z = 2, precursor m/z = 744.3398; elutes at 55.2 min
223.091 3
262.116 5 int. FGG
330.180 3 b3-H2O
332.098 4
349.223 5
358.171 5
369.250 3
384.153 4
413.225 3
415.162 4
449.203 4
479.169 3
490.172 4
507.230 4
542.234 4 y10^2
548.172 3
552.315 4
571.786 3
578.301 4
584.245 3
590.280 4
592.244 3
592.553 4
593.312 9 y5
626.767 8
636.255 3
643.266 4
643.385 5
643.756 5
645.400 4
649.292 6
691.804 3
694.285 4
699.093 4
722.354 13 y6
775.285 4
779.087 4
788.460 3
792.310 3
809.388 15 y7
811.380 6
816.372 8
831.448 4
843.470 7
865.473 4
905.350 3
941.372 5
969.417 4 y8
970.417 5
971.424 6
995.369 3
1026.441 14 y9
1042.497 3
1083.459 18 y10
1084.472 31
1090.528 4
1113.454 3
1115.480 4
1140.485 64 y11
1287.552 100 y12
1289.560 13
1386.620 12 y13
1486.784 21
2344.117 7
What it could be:
#1 TVFGGGC[Carbamidomethyl]SEMLMAK (99%)
Molecular formula: C62H102N16O20S3
Precursor error: +2.2 ppm
Share of listed intensity explained: 49%
Bonds covered: 9 of 13
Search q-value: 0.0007
Neutral mass: 1486.665 Da

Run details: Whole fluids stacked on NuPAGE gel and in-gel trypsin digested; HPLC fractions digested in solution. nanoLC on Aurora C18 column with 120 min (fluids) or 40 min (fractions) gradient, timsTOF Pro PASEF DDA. The protease here was trypsin. The peptides were measured on timsTOF Pro.